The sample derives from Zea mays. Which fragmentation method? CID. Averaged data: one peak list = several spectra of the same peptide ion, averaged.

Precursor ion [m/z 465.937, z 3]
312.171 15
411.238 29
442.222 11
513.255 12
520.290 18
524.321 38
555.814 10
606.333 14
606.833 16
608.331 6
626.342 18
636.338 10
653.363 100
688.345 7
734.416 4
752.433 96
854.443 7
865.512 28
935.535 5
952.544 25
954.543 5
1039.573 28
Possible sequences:
* ALTASSLVELVHR	firm, 99%
Bond coverage: 10 of 12 | Stretches of unproven order: A1-L2, H12-R13
Interpreted peaks: 312.171: y2, 411.238: y3, 513.255: b6-H2O, 520.290: y9^2, 524.321: y4, 555.814: y10^2, 606.333: y11^2, 606.833: y11^2+i, 626.342: b7-H2O, 636.338: y5-NH3, 653.363: y5, 734.416: y6-H2O, 752.433: y6, 854.443: b9-H2O, 865.512: y7, 952.544: y8, 1039.573: y9